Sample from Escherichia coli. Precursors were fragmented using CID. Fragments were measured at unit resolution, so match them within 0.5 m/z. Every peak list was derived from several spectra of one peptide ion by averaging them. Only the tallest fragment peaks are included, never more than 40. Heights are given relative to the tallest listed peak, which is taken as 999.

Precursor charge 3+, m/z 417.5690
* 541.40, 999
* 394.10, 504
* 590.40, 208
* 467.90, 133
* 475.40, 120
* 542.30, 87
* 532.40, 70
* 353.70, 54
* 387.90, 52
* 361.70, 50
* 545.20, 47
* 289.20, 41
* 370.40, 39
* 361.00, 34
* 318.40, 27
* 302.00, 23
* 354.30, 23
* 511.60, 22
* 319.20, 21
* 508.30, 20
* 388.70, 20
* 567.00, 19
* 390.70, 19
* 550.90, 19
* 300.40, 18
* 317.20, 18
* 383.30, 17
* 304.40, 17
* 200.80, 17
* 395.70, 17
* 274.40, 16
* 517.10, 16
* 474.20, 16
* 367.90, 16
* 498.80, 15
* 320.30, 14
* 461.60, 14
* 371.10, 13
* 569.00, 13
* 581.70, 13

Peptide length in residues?
12 residues.

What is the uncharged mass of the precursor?
Neutral mass = 3 × (m/z − 1.00728) = 1249.685 Da.

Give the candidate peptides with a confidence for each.
APMVLGHEVIGK
Match confidence: very strong, 98%
Lower-ranked matches: nothing close

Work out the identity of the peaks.
- 353.70: b7 2+
- 370.40: y7 2+
- 394.10: y11 3+
- 467.90: b9 2+
- 541.40: y10 2+ or a6
- 545.20: y5
- 590.40: y11 2+

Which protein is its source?
L-idonate 5-dehydrogenase (NAD(P)(+)) (idnD, P39346), residues 59 to 70.

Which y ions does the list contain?
y5, y7 and y11.

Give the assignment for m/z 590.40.
The peak at m/z 590.40 is the ion y11 2+, which here means the last 11 residues (PMVLGHEVIGK), charge 2+.

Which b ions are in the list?
b7 and b9.